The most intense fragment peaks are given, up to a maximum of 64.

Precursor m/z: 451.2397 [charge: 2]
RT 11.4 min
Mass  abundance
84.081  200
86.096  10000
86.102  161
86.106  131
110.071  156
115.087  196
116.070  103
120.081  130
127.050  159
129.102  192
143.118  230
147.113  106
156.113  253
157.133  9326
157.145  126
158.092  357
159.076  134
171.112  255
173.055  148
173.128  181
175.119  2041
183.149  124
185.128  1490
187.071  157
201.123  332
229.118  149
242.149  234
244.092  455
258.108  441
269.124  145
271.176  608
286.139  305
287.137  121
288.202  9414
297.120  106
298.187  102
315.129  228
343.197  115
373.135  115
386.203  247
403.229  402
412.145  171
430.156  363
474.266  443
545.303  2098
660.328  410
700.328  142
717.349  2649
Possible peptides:
1. ALGDAADIR - confident, 99%
Chemical formula: C37H64N12O14
Calculated monoisotopic mass: 900.4665 Da
Matched intensity: 93%
Backbone bonds with an ion: 7 of 8
Neutral mass: 900.465 Da
Specificity: one end was not made by the enzyme
Peak labels:
- imm L/I, 86.096
- y2, 288.202
- a2, 157.133
- y7, 717.349
- y5, 545.303
- y1, 175.119
- b2, 185.128
- y2-NH3, 271.176
- int(GDA), 244.092
- y4, 474.266
- int(DAA), 258.108
- y6, 660.328
- y3, 403.229
- y1-NH3, 158.092
- int(DI-CO), 201.123
- int(LGD), 286.139
- int(LG), 171.112
- y3-NH3, 386.203
- b3, 242.149
- int(LG-CO), 143.118
- int(GDAA), 315.129
- int(DA), 187.071
- int(DI), 229.118
- int(GD), 173.055
- y7-NH3, 700.328
- int(DA-CO), 159.076
- int(DAAD), 373.135

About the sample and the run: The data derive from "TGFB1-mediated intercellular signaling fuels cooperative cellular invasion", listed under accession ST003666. organism=Homo sapiens. The digestion used trypsin. These are HCD spectra acquired on Thermo Orbitrap Fusion Lumos Tribrid.